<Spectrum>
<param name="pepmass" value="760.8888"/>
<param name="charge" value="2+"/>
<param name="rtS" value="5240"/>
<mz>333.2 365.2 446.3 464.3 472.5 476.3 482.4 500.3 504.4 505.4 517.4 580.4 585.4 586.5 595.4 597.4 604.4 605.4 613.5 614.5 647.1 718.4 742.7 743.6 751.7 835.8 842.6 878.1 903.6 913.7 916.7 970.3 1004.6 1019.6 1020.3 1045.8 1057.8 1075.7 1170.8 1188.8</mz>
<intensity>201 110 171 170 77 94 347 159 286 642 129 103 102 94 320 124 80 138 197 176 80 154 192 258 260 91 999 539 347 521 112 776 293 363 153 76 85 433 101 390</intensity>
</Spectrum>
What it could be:
  [+57.0215]-FQLATGQLEETAR: likely, 70%
Fragment matches:
m/z 333.2: b2
m/z 446.3: b3
m/z 476.3: y4
m/z 500.3: b4-NH3
m/z 517.4: b4
m/z 605.4: y5
m/z 718.4: y6
m/z 903.6: y8
m/z 916.7: b8
m/z 1004.6: y9
m/z 1045.8: b9
m/z 1075.7: y10
m/z 1188.8: y11

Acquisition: Source species: Staphylococcus aureus subsp. aureus str. Newman. The digest was prepared with trypsin. Which fragmentation method? CID. Expect fragment mass errors of up to 0.5 m/z.